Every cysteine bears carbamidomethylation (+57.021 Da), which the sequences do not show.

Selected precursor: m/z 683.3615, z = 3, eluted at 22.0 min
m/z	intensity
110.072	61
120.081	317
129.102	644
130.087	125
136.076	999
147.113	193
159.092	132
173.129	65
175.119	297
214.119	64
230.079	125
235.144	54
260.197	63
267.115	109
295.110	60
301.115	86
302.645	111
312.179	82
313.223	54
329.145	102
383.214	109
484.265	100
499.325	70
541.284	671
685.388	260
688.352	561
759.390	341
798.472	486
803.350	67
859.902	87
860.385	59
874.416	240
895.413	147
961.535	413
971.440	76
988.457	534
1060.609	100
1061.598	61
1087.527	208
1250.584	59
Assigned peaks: 110.072 (immonium H), 120.081 (immonium F), 136.076 (immonium Y), 175.119 (y(1)), 214.119 (int(VN)), 230.079 (int(ND)), 301.115 (int(NDA)), 312.179 (y(2)), 313.223 (b(3)), 329.145 (int(VND)), 383.214 (y(3)), 484.265 (y(4)), 499.325 (b(5)), 541.284 (y(5)), 685.388 (b(7)), 688.352 (y(6)), 759.390 (y(7)), 798.472 (b(8)), 859.902 (y(16)-NH3^2+), 874.416 (y(8)), 961.535 (b(9)), 971.440 (y(9)-NH3), 988.457 (y(9)), 1060.609 (b(10)), 1087.527 (y(10)), 1250.584 (y(11))
Best match: KLASVADLYVNDAFGTAHR
Assignment confidence: 0.99
PTMs: none
Precursor mass error: +6.8 ppm
Bond coverage: 14 of 18
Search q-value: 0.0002
Precursor neutral mass: 2047.063 Da
Order not fixed by the main ion series: K1-A3, S4-V5, A6-D7

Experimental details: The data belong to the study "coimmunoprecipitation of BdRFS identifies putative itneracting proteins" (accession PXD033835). This sample is of Brachypodium distachyon origin. Protein digestion was performed with trypsin. Instrument: Q Exactive HF; fragmentation: HCD.